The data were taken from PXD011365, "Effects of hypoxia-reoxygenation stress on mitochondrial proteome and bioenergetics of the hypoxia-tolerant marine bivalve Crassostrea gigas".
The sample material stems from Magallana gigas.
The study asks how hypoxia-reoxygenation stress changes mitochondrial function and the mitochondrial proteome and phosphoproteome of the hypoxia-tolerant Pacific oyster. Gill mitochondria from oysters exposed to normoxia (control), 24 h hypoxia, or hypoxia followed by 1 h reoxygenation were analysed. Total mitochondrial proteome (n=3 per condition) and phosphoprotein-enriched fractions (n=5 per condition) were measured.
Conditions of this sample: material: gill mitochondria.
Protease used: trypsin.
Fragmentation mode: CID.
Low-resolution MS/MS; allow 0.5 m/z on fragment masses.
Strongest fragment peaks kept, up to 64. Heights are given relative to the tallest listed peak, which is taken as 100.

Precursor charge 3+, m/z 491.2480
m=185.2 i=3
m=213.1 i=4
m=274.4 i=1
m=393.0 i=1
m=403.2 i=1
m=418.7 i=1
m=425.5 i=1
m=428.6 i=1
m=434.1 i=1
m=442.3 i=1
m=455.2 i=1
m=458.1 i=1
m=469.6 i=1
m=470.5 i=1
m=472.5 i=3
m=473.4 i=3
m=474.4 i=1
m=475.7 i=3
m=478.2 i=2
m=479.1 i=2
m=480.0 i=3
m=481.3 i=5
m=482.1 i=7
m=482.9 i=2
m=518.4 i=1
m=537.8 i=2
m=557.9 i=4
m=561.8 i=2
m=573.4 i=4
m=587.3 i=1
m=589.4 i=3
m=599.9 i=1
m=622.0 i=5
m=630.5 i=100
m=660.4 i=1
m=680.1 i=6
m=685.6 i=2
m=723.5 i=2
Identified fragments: 589.4 y5, 573.4 y10^2+, 630.5 y11^2+, 680.1 y12^2+, 213.1 b2, 185.2 a2
Call: LVNANHYAADEVR (prob. 0.99)
Molecular formula: C63H98N20O21
Cleavages seen: 4 of 12
Protein match: Spectrin alpha chain (CGI_10025721, K1R401)
Organism: Magallana gigas
Neutral mass: 1470.722 Da
Stretches of unproven order: A4-A8, A9-R13